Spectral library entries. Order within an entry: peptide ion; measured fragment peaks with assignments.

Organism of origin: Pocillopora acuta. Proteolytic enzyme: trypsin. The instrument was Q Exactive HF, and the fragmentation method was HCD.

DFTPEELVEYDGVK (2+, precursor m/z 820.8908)
120.08,0.489[imm F] 129.10,1.000[y1-H2O] 136.08,0.582[imm Y] 143.12,0.104 147.11,0.168[y1] 155.08,0.163
166.06,0.106 171.11,0.108 173.13,0.095 175.12,0.200 183.15,0.096 185.16,0.146
199.11,0.136 201.12,0.153 227.10,0.151 229.12,0.101 234.12,0.100 235.11,0.312[a2]
251.07,0.191 251.15,0.366 254.15,0.111 263.10,0.266[b2] 359.20,0.109 398.22,0.191
399.23,0.098 639.32,0.167[y11^2] 710.33,0.130[y6] 788.43,0.094 809.40,0.147[y7] 849.43,0.117
922.49,0.105[y8] 945.51,0.175 946.52,0.266 1051.54,0.145[y9] 1176.62,0.106 1177.63,0.136
1277.63,0.232[y11] 1278.61,0.131 1324.70,0.186 1388.69,0.108
Confidence: 99%